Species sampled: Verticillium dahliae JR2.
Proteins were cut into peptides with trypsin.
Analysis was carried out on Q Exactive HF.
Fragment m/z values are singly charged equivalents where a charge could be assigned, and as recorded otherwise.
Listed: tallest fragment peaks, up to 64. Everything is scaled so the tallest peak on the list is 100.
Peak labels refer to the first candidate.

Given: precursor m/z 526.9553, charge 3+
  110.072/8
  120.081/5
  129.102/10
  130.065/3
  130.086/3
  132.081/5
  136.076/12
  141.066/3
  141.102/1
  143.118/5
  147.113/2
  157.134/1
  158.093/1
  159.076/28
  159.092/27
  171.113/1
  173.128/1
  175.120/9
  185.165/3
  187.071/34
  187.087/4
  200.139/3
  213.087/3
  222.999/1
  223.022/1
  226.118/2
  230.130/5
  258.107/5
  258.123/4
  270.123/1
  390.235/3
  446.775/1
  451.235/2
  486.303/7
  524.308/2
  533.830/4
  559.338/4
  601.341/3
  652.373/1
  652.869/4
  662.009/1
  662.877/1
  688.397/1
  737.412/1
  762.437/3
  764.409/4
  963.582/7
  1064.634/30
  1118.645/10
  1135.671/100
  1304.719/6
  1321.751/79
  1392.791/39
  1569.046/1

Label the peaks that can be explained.
175.12 y1; 486.30 y4; 390.24 y6^2; 446.78 y7^2; 963.58 y8; 1064.63 y9; 1135.67 y10; 1321.75 y11; 1392.79 y12; 187.07 b2; 258.11 b3; 158.09 y1-17; 762.44 y6-17; 524.31 y9-17^2; 1118.65 y10-17; 559.34 y10-18^2; 1304.72 y11-17; 652.37 y11-18^2; 652.87 y11-17^2; 159.08 a2; 230.13 AW-28 internal; 258.12 AW internal; 110.07 immonium H; 159.09 immonium W

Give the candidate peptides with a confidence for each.
* DAAWATAIHRPLTR, probability 0.99

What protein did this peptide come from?
Uncharacterized protein (BJF96_g5572, A0A444RZX3), residues 9 to 22.

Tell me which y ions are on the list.
y1, y4, y6, y7, y8, y9, y10, y11 and y12.

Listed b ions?
b2 and b3.